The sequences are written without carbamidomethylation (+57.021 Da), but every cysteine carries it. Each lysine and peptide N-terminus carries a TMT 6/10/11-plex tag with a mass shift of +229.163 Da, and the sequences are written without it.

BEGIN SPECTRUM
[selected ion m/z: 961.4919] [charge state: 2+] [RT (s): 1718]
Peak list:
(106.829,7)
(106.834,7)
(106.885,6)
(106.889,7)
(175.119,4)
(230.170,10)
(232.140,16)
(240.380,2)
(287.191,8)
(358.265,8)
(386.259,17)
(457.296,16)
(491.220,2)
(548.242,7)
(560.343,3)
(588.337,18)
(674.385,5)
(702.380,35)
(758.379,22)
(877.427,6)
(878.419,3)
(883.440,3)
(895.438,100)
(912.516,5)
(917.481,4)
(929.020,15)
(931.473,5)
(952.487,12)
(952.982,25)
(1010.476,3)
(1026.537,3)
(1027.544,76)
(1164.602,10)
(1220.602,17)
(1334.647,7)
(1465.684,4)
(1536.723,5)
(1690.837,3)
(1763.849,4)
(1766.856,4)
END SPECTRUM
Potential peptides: unknown
Neutral mass: 1920.969 Da

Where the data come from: The biological source of the sample is Oceanidesulfovibrio marinus. Experimental condition: run type: fraction series; strain: CS1; material: cells. Proteins were subjected to digestion with trypsin. Instrument: Q Exactive Plus, HCD.